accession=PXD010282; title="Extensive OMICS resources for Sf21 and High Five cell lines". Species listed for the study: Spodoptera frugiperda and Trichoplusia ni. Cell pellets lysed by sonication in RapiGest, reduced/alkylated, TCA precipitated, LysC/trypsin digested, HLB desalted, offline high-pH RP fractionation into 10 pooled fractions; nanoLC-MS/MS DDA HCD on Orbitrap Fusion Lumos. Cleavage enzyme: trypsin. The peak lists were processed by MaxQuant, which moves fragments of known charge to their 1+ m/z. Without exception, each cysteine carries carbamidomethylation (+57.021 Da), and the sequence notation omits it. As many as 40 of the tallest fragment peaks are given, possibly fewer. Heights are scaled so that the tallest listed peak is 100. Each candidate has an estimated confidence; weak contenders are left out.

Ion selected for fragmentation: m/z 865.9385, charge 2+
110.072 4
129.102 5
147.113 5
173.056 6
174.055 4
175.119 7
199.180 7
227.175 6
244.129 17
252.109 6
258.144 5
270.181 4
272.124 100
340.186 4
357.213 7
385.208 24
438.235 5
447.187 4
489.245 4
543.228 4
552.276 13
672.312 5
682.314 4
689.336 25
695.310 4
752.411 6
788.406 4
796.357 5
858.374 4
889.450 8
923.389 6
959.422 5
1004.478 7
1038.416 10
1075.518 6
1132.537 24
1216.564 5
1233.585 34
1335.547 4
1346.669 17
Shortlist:
- DGVILTGADTVHNYQK	near certain
Chemical formula: C75H119N21O26 | Calculated mass: 1729.8635 Da | Precursor error: -0.6 ppm | Share of listed intensity explained: 83% | Bonds covered: 13 of 15 | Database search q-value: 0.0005 | Neutral mass: 1729.862 Da
Labelled peaks: 147.113 y1 +K; 438.235 y3 +YQ; 552.276 y4 +N; 689.336 y5 +H; 788.406 y6 +V; 889.450 y7 +T; 1004.478 y8 +D; 1075.518 y9 +A; 1132.537 y10 +G; 1233.585 y11 +T; 1346.669 y12 +L; 173.056 b2 +DG; 272.124 b3 +V; 385.208 b4 +I; 129.102 y1-H2O; 258.144 y2-NH3; 672.312 y5-NH3; 1216.564 y11-NH3; 244.129 a3; 357.213 a4; 199.180 int. IL-CO; 227.175 int. IL; 252.109 int. HN; 270.181 int. GVI; 543.228 int. HNYQ; 110.072 immonium H